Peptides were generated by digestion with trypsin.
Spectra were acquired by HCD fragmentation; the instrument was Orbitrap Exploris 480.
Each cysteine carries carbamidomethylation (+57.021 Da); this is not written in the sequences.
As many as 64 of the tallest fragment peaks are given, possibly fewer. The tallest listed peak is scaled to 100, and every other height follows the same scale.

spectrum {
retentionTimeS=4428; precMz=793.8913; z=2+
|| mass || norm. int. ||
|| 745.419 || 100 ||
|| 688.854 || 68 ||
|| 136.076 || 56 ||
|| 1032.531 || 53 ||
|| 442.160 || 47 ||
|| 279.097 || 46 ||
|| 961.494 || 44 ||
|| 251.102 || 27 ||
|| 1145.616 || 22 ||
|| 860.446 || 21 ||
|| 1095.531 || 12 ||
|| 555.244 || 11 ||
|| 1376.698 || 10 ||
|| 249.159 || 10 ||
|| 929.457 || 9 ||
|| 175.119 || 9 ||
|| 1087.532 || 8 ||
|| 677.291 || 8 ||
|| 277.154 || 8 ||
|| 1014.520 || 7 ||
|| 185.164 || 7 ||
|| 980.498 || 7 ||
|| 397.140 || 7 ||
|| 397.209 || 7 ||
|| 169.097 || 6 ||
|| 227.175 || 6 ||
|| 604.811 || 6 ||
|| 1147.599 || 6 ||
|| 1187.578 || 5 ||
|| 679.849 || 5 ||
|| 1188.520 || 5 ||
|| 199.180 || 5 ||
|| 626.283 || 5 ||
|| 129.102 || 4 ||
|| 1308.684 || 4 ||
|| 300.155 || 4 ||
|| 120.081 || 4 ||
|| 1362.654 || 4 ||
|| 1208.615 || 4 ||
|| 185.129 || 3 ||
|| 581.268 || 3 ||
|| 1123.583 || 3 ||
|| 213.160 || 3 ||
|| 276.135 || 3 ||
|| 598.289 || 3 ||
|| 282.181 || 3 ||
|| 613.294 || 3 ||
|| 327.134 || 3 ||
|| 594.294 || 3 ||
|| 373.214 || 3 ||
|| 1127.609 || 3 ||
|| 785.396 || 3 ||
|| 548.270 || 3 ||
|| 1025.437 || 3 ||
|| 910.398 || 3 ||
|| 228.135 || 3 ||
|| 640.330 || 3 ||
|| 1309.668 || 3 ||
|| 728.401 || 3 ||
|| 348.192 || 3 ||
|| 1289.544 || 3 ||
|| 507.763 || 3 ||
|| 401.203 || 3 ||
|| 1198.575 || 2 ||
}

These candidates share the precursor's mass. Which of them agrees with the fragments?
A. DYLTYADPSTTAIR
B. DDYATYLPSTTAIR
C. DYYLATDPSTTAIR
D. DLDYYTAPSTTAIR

Option C, DYYLATDPSTTAIR.

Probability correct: 99%
Marked peaks: y7 at 745.419, imm. Y at 136.076, y10 at 1032.531, b3 at 442.160, b2 at 279.097, y9 at 961.494, a2 at 251.102, y11 at 1145.616, y8 at 860.446, b4 at 555.244, internal YL-CO at 249.159, y1 at 175.119, internal YL at 277.154, y10-H2O at 1014.520, b5 at 626.283, y12 at 1308.684, internal LA at 185.129, a5 at 598.289, internal YY at 327.134, y7 2+ at 373.214, y11-H2O at 1127.609, internal YLA at 348.192, y10-H2O 2+ at 507.763, internal LATD at 401.203